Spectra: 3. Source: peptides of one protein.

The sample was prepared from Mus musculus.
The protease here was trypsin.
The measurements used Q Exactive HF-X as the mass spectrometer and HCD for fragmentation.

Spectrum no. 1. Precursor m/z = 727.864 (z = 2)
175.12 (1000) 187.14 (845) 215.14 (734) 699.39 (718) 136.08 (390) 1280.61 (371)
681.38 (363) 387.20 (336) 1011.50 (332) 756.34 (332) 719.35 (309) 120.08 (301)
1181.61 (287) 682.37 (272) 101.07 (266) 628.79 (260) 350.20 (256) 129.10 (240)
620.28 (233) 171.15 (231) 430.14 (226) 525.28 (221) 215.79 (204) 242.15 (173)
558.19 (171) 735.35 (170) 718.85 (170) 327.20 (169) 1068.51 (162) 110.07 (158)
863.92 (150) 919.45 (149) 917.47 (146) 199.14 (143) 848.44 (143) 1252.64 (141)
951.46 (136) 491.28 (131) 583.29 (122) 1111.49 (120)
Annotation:
immonium Q: 101.07
a2: 171.15
y1: 175.12
b2: 199.14
b3: 327.20
y6^2: 350.20
y3: 387.20
internal C[Carbamidomethyl]GPD: 430.14
internal PDVGR: 525.28
b11^2: 583.29
y11-NH3^2: 620.28
y11^2: 628.79
y6-H2O: 681.38
y6-NH3: 682.37
y6: 699.39
p-H2O^2: 718.85
p-NH3^2: 719.35
b7: 756.34
y9-NH3: 951.46
y10-NH3: 1111.49
b12: 1280.61
Peptide: VVQC[Carbamidomethyl]GPDVGRPDR [very strong, 99%]

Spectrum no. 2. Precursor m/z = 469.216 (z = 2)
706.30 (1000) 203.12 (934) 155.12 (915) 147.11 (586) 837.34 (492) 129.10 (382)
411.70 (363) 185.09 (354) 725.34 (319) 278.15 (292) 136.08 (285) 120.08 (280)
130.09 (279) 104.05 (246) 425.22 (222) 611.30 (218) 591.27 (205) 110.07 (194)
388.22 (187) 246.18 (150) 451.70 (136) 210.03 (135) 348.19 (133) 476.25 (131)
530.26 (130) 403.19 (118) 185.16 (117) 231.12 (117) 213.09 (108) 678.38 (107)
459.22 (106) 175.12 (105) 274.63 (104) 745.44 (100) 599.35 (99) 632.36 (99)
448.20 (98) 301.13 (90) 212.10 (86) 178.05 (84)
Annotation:
immonium M: 104.05
immonium F: 120.08
y1-H2O: 129.10
y1-NH3: 130.09
y1: 147.11
a2: 185.09
b2: 213.09
y2: 278.15
y6-NH3^2: 403.19
y6^2: 411.70
y3: 425.22
internal NWF: 448.20
y4: 611.30
y5: 725.34
Peptide: DPNWFMK [very strong, 99%]

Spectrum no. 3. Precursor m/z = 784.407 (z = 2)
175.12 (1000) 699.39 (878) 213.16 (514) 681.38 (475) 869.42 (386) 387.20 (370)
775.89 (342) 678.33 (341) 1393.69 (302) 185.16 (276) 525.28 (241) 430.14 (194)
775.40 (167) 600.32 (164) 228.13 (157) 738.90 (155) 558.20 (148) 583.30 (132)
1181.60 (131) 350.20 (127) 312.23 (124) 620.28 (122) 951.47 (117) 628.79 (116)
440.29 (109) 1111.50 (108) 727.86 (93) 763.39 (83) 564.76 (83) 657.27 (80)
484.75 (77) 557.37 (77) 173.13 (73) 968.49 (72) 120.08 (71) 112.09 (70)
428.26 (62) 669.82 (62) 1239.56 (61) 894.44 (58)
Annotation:
immonium R-NH3: 112.09
y1: 175.12
a2: 185.16
b2: 213.16
internal VQ: 228.13
b3: 312.23
y3: 387.20
internal C[Carbamidomethyl]GPD: 430.14
b4: 440.29
y9^2: 484.75
internal PDVGR: 525.28
y10^2: 564.76
b5-NH3: 583.30
b5: 600.32
y11-NH3^2: 620.28
y11^2: 628.79
y12-NH3^2: 669.82
y12^2: 678.33
y6-H2O: 681.38
y6: 699.39
y13^2: 727.86
p-H2O^2: 775.40
p-NH3^2: 775.89
b8: 869.42
y8-NH3: 894.44
b9-NH3: 951.47
b9: 968.49
y10-NH3: 1111.50
b11: 1181.60
y11-NH3: 1239.56
b13: 1393.69
Peptide: IVVQC[Carbamidomethyl]GPDVGRPDR [very strong, 99%]

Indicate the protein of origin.
Transgelin (Tagln, P37804).

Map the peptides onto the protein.
IVVQCGPDVGRPDR (34-47), VVQCGPDVGRPDR (35-47), DPNWFMK (148-154).

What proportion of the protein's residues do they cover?
A total of 21 of 201 residues (10%).